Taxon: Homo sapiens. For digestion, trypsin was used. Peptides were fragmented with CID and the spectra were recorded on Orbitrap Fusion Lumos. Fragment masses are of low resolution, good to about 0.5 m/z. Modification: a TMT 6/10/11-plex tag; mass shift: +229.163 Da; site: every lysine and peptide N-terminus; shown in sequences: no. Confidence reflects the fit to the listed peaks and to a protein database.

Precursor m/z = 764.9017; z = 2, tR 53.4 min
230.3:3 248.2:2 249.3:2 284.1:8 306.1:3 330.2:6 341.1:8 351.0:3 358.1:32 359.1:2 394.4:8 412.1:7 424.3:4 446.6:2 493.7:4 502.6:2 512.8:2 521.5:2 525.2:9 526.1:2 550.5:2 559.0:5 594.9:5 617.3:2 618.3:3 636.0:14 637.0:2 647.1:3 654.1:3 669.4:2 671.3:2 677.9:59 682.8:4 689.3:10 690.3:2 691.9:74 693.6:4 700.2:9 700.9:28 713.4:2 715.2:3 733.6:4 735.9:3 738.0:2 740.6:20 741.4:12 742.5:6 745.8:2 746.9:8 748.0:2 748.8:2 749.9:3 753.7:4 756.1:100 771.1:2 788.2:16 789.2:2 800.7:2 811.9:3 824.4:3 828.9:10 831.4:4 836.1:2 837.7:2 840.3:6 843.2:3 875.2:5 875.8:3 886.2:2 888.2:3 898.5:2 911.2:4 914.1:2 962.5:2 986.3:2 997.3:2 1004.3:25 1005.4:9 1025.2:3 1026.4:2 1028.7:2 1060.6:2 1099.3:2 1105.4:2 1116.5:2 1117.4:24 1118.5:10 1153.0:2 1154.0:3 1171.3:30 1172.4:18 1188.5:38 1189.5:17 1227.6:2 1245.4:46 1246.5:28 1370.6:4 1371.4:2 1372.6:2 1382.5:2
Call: QPYAVSELAGHQ (high, 99%)
Modified residues: only the fixed ones
Calculated mass: 1527.7884 Da
Precursor mass error: +0.3 ppm
Intensity explained: 62%
Cleavages seen: 10 of 11
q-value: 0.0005
Source protein: Large ribosomal subunit protein uL4 (RPL4, P36578)
Residues: 50-61
Protein's organism: Homo sapiens
Precursor neutral mass: 1527.789 Da
Residues whose order the peaks leave open: P2-Y3
Peak annotations:
284.1  y2
341.1  y3
358.1  b1
359.1  b1 iso1
412.1  y4
525.2  y5
526.1  y5 iso1
618.3  b3
654.1  y6
671.3  b4-H2O
689.3  b4
690.3  b4 iso1
691.9  b11^2
756.1  p-H2O^2
788.2  b5
789.2  b5 iso1
840.3  y8
911.2  y9
986.3  b7-H2O
1004.3  b7
1005.4  b7 iso1
1117.4  b8
1118.5  b8 iso1
1171.3  y11
1172.4  y11 iso1
1188.5  b9
1189.5  b9 iso1
1245.4  b10
1246.5  b10 iso1
1382.5  b11